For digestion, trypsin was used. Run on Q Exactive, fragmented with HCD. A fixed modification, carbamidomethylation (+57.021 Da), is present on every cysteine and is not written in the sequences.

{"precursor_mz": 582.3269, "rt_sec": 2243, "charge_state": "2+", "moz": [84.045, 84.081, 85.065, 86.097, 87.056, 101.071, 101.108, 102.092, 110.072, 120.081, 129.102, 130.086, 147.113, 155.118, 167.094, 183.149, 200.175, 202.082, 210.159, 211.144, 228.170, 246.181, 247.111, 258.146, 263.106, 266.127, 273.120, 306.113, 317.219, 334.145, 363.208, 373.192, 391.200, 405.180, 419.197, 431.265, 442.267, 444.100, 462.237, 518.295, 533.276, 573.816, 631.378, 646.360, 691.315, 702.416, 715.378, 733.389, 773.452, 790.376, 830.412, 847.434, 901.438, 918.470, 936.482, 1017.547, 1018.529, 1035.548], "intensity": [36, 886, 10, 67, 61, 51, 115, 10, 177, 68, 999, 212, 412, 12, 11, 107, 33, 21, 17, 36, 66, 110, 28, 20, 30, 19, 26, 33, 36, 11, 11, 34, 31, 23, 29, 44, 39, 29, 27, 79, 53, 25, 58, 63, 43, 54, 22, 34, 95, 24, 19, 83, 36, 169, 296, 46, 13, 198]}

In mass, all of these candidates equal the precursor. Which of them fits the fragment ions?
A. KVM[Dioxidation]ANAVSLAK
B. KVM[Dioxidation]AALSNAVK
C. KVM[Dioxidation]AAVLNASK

B

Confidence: 0.90
Matched peaks: 147.113 (y1), 246.181 (y2), 317.219 (y3), 431.265 (y4), 518.295 (y5), 631.378 (y6), 702.416 (y7), 773.452 (y8), 936.482 (y9), 1035.548 (y10), 228.170 (b2), 391.200 (b3), 462.237 (b4), 533.276 (b5), 646.360 (b6), 733.389 (b7), 847.434 (b8), 918.470 (b9), 1017.547 (b10), 129.102 (y1-H2O), 130.086 (y1-NH3), 1018.529 (y10-NH3), 210.159 (b2-H2O), 211.144 (b2-NH3), 373.192 (b3-H2O), 715.378 (b7-H2O), 830.412 (b8-NH3), 901.438 (b9-NH3), 101.108 (a1), 200.175 (a2), 363.208 (a3), 573.816 (prec-NH3++), 202.082 (internal SN), 263.106 (internal VM[Dioxidation]), 273.120 (internal SNA), 306.113 (internal M[Dioxidation]AA), 334.145 (internal VM[Dioxidation]A), 405.180 (internal VM[Dioxidation]AA), 419.197 (internal M[Dioxidation]AAL), 84.081 (Imm-K-NH3), 86.097 (Imm-L/I), 87.056 (Imm-N)